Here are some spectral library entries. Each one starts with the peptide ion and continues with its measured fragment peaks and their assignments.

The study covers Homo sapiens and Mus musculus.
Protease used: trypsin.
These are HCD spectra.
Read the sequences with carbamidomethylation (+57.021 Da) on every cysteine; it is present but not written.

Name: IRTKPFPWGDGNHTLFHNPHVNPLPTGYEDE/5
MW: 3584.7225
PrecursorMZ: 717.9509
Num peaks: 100
110.071 8 imm H
119.049 4
129.102 5
130.050 12 y1-H2O
136.076 100 imm Y
147.112 4
148.060 42 y1
173.128 12
181.097 6
183.149 9
185.056 8
193.097 12
199.072 4
199.108 5
201.123 6
203.066 5
217.082 6
221.091 5
227.066 11
228.049 5
238.118 16 PTG-H2O internal
245.076 21 y2-H2O
256.128 11 PTG internal
263.087 52 y2
293.112 4
356.107 4
372.231 5 b6^2+
374.121 5 y3-H2O
391.196 10
392.127 4 y3
536.606 4 b14^3+
548.234 6 PTGYE internal
582.050 6
582.304 5
589.299 4
638.074 8
638.325 5
642.328 44
642.577 57
642.826 49
659.839 4
662.339 4
663.258 11 PTGYED internal
666.593 28
666.840 36
667.090 29
667.578 5
683.611 4
685.343 5 b12^2+
687.867 22
688.113 33
688.360 23
694.862 11
695.113 14
695.361 15
699.332 10
700.323 6
707.018 4 b18^3+
739.884 4
740.139 5
740.386 5
743.467 5 b6
754.388 7
754.637 4
755.356 6
775.734 8
785.066 10 b20^3+
810.311 7 y7
818.087 8 b21^3+
847.428 5
850.424 10
850.733 5
856.103 40 b22^3+
860.939 4 b15^2+
869.417 4
888.453 19 b23^3+
911.139 5
916.811 21
920.470 9
920.793 9
921.147 6
925.477 5 b16-H2O^2+
926.138 48 b24^3+
934.480 5 b16^2+
935.469 4
977.447 6
986.503 4
1003.498 5
1005.176 4
1011.177 11 b27^3+
1056.499 6
1060.042 7 b18^2+
1061.020 4
1177.589 4
1198.641 5 b10
1227.132 7
1227.610 4
1283.653 6 b22^2+
1284.127 6
1388.699 4 b24^2+
Probability: 99%

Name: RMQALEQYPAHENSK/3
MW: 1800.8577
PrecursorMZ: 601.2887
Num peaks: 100
110.071 27 imm H
112.087 10 imm R-NH3
129.066 31
129.102 44 y1-H2O
130.086 13 y1-NH3
136.076 79 imm Y
141.102 5
147.076 6
147.113 19 y1
157.109 6
175.119 41
185.091 19
201.123 6
216.097 11
216.136 5 y2-H2O
223.135 5
234.144 18 y2
240.097 11
244.125 6 b4^2+
254.113 7
258.108 9
288.202 8
307.647 8 y5^2+
341.146 6
347.229 7
348.185 6 y3
365.187 14 b6^2+
391.693 31 y7^2+
399.568 13
416.210 8 b3
418.768 9
427.284 26
435.193 7
473.217 6 y8^2+
477.229 8 y4
487.243 30 b4
505.294 13
536.278 6
539.280 8
541.344 11
542.606 5
551.778 9
556.953 13
559.273 7 b9^2+
562.629 7
562.961 9
572.334 10
574.297 6
579.275 6
580.300 27
583.286 11
586.301 6
587.764 6
588.295 14
591.295 8
592.294 15
594.306 62
594.639 100
596.685 13
596.889 10
614.289 21 y5
662.356 6
680.336 7
685.329 16 y6
695.314 6
701.372 6 a6
704.382 12
706.092 5
712.352 7 b6-NH3
729.373 39 b6
734.374 6
744.838 11
749.883 7
750.374 9
755.392 5
755.887 11
764.374 12 y7-H2O
765.350 10 y7-NH3
782.380 92 y7
790.391 11
791.896 9
792.392 10
798.907 14
799.394 13
804.408 7
808.407 7
812.901 14
813.401 17
817.391 6
819.412 19
829.429 8 a7
840.388 6 b7-NH3
857.428 62 b7
912.446 7
945.435 19 y8
972.449 8
992.494 14 a8
1020.482 18 b8
1056.472 7 y9-NH3
1073.493 6 y9
Probability: 90%

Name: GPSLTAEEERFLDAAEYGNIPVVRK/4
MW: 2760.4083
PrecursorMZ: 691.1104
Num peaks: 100
110.071 3
120.081 14 imm F
127.086 27 a2
129.102 4 y1-H2O
130.086 2 y1-NH3
136.076 29 imm Y
147.113 4 y1
155.081 16 b2
172.072 3 GN internal
173.092 3 TA internal
173.128 7 SL-CO internal
185.092 2 PS internal
197.092 3
197.129 2 PV internal
201.087 3 AE internal
201.124 4 SL internal
205.098 3
224.103 9 b3-H2O
242.113 17 b3
260.197 2
299.705 22 y5^2+
303.215 2 y2
309.193 5
327.202 6 a4
335.136 5 YGN internal
337.186 5 b4-H2O
355.197 3 b4
402.284 3 y3
420.224 3
441.780 2 y8^2+
470.310 9
501.348 3 y4
523.311 4 y9^2+
546.257 2
581.775 2
598.403 100 y5
617.289 2
637.322 2
645.388 2
681.813 2
684.351 3
711.486 5 y6
723.348 3 b13^2+
749.861 3 b14-H2O^2+
758.872 4 b14^2+
759.363 2
769.390 4 y20^3+
769.736 6
772.872 3
773.364 2
782.870 2
785.380 3 b8
786.935 2
787.430 3
794.393 5 b15^2+
803.083 8 y21^3+
803.413 15 y21^3+ isotope
825.530 8 y7
830.406 2
840.767 5 y22^3+
841.114 5
841.431 4
849.905 6 b16-H2O^2+
854.884 3
858.908 12 b16^2+
864.123 3
864.441 3
865.524 3 y8-NH3
869.789 7 y23^3+
882.554 19 y8
905.424 2
924.504 2 y16^2+
929.481 3
932.456 2
940.442 3 b17^2+
960.446 2 b18-NH3^2+
960.975 2
961.479 4
969.451 2
976.482 3
990.450 4
1016.960 3 b19-H2O^2+
1028.584 2 y9-NH3
1045.612 11 y9
1046.632 4
1061.475 4
1091.492 4
1118.069 3 y19^2+
1132.537 2
1153.580 3 y20^2+
1162.539 3
1174.641 4 y10
1190.529 3
1204.120 4 y21^2+
1233.574 5
1261.578 4
1362.624 9
1433.692 2
1562.726 2
1696.746 3
Probability: 99%